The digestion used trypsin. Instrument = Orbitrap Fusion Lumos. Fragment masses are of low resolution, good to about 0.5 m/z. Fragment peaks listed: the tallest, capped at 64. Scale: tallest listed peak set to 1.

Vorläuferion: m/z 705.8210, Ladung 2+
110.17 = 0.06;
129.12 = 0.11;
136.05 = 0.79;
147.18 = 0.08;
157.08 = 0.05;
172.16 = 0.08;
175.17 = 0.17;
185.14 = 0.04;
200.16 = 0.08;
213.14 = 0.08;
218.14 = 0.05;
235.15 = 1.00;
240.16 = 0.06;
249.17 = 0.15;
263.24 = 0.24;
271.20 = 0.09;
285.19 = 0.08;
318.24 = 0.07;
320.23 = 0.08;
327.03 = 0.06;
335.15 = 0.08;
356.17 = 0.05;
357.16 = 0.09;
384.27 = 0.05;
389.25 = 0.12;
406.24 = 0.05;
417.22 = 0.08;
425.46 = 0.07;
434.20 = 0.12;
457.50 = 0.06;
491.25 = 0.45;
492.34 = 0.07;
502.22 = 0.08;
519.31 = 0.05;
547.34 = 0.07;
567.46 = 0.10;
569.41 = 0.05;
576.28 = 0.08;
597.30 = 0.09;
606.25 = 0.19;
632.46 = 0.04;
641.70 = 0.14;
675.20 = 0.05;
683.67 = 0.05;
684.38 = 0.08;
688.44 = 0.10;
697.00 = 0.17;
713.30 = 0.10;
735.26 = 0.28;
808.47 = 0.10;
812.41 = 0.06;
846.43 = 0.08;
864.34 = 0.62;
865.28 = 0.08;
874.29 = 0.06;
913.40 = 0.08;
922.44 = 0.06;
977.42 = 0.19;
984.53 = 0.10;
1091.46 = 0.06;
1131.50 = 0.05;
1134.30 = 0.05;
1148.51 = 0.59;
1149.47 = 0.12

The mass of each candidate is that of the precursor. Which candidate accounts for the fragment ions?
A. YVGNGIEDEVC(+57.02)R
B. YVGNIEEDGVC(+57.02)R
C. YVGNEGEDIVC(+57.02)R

B: YVGNIEEDGVC(+57.02)R. b and y ions that find a matching peak: 9 for A, 13 for B and 10 for C.

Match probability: 99%
Explained peaks:
175.17	y1
335.15	y2
491.25	y4
606.25	y5
735.26	y6
864.34	y7
1091.46	y9
1148.51	y10
263.24	b2
320.23	b3
547.34	b5
157.08	y1-H2O
846.43	y7-H2O
1131.50	y10-NH3
235.15	a2
406.24	a4
519.31	a5
417.22	b4-NH3 or y3-NH3
434.20	y3 or b4
977.42	y8 or b9
697.00	precursor-H2O^2+
492.34	y4 13C
865.28	y7 13C
1149.47	y10 13C